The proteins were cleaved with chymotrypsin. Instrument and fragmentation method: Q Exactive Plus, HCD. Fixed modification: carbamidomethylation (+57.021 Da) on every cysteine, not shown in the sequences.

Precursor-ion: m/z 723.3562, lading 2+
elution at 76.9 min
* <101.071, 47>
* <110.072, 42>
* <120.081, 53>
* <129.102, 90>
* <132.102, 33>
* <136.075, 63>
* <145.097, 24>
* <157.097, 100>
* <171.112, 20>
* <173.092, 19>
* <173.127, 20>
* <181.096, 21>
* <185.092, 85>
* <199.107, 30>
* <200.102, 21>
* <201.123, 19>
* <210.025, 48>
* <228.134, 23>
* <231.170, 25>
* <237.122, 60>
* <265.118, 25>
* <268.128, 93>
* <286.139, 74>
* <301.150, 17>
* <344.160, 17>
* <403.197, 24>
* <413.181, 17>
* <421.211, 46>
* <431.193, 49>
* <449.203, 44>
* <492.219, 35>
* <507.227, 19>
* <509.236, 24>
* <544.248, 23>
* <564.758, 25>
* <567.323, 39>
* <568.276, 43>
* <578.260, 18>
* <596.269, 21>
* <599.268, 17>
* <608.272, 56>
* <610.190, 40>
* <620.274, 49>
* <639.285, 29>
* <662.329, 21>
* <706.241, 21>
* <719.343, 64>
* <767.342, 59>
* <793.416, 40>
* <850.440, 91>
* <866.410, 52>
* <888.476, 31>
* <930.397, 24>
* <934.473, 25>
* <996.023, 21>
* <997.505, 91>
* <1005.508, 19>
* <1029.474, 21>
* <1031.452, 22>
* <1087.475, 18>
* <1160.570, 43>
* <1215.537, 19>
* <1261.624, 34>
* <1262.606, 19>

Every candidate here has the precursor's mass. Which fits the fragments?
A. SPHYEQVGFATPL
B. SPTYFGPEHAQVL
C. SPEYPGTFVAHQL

Candidate B: SPTYFGPEHAQVL. Totals of matched b and y ions: 3 for A, 16 for B and 4 for C.

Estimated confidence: 99%
Identified fragments:
  132.102 y1
  231.170 y2
  567.323 y5
  793.416 y7
  850.440 y8
  997.505 y9
  1160.570 y10
  1261.624 y11
  185.092 b2
  286.139 b3
  449.203 b4
  596.269 b5
  1087.475 b10
  544.248 b10^2
  1215.537 b11
  608.272 b11^2
  268.128 b3-18
  431.193 b4-18
  578.260 b5-18
  599.268 b11-18^2
  157.097 a2
  568.276 a5
  171.112 internal PT-28
  181.096 internal PT-18
  199.107 internal PT
  200.102 internal AQ
  228.134 internal QV
  237.122 internal TY-28
  265.118 internal TY
  509.236 internal PTYF
  662.329 internal PEHAQV
  101.071 Imm-Q
  110.072 Imm-H
  120.081 Imm-F
  136.075 Imm-Y